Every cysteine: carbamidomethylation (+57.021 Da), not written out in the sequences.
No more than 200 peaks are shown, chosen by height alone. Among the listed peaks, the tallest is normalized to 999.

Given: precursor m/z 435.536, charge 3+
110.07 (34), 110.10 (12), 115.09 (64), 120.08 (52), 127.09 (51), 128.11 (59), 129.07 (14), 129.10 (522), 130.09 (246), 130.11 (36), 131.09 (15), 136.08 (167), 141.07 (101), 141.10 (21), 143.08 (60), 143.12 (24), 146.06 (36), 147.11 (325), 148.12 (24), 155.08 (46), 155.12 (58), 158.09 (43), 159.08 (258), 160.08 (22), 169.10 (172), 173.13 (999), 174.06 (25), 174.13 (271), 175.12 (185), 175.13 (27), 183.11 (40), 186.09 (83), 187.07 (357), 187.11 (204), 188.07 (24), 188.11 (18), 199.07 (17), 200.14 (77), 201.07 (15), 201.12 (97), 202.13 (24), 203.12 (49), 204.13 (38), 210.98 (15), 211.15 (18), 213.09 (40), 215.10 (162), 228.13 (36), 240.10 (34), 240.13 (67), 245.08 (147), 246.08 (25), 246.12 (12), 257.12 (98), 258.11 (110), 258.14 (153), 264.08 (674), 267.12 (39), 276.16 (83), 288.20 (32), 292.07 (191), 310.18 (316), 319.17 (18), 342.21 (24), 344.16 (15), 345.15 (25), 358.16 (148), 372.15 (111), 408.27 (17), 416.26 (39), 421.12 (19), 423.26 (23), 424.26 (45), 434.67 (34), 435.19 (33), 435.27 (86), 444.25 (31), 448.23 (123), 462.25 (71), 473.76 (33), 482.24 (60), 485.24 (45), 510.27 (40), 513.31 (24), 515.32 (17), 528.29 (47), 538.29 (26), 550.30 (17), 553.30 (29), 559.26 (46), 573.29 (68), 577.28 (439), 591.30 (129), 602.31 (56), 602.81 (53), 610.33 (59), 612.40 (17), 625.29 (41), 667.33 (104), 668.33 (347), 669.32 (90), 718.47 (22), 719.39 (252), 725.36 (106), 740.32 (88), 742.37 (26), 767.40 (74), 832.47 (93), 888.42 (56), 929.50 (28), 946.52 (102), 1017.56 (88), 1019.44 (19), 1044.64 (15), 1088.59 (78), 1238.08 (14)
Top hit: ADVMYDKYSGR, 0.90
Monoisotopic mass: 1303.5867 Da
Protein: Small ribosomal subunit protein cS22 (LOC100825966, A0A0Q3ETT0)
Location: 98-108
Taxon: Brachypodium distachyon
Assignments:
b_2	187.07
a_2	159.08
y_1	175.12
imm Y	136.08
a_3	258.14
y_6	725.36
y_4	482.24
y_5	610.33
y_7	888.42
y_1-NH3	158.09
b_2 13C	188.07
a_2 13C	160.08
y_3	319.17

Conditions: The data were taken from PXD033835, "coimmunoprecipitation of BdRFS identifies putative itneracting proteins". Sample: Brachypodium distachyon. The digesting enzyme was trypsin. Spectrometer: Q Exactive HF. The software merged each recognised isotope cluster into one peak at charge 1.